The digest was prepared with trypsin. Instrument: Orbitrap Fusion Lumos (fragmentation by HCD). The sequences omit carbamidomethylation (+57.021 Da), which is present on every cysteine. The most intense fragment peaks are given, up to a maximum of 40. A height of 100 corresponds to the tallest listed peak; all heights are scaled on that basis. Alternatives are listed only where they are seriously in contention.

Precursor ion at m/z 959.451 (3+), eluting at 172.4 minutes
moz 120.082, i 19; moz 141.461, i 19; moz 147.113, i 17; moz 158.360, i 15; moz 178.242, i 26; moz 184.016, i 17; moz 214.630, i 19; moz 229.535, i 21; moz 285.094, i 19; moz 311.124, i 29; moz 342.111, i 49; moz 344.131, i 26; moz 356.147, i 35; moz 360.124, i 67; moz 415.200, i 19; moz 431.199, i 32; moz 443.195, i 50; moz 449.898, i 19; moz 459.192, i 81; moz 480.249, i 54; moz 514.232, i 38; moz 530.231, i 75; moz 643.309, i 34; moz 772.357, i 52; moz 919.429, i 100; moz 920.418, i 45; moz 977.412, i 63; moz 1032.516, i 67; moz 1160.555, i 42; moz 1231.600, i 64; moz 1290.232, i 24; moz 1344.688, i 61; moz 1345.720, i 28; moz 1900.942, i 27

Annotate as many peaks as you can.
120.082,immonium F
147.113,y1
342.111,b3-H2O
356.147,int. PEE
360.124,b3
431.199,a4
459.192,b4
480.249,y4
530.231,b5
643.309,y5
772.357,y6
919.429,y7
977.412,b9
1032.516,y8
1160.555,y9
1231.600,y10
1344.688,y11

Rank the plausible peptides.
[Gln->pyro-Glu]-QTM[Oxidation]VAMSQTPEESLLAQLFEYGFEK - secure, 99%

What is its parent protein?
Puromycin-sensitive aminopeptidase (pam-1, Q4TT88), residues 804 to 828.